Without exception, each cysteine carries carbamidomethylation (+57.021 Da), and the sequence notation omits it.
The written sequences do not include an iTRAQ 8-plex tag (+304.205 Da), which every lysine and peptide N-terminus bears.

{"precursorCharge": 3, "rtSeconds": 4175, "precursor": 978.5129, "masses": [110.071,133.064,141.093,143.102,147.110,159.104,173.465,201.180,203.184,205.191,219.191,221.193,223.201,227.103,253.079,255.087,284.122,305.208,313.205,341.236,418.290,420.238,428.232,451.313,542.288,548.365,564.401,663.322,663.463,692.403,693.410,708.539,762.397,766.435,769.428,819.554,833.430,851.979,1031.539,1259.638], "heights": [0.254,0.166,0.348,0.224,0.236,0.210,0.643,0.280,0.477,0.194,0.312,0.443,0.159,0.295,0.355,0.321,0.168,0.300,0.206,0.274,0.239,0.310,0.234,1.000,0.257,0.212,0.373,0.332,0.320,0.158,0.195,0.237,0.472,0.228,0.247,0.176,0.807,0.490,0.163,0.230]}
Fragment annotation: y1 = 451.31; y2 = 564.40; y3 = 663.46; y5 = 819.55; b1 = 420.24; b3 = 663.32; b4 = 762.40; b5 = 833.43; b7 = 1031.54; b9 = 1259.64; internal GPE = 284.12
Best candidate: DENVAPTVEFGPEYFDGVVIK
How sure: high
Lower-ranked matches: nothing close
Theoretical neutral mass: 2932.5320 Da | Error: -5.1 ppm | Bonds covered: 10 of 20 | Measured neutral mass: 2932.517 Da | Stretches of unproven order: E2-N3, P6-T7, V8-E9, F10-D16, G17-V18

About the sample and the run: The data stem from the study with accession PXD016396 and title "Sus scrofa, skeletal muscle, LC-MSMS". The sample analysed here came from Sus scrofa domesticus. Experimental condition: run type: fraction series; strain: Duroc x Landrace x Large White crossbred; material: longissimus dorsi skeletal muscle; multiplexed diets: control (1.31% lysine), lysine deficiency (0.83% lysine), lysine rescue, pooled reference; fraction: 12. For digestion, trypsin was used. MS instrument: Orbitrap Fusion | fragmentation: HCD.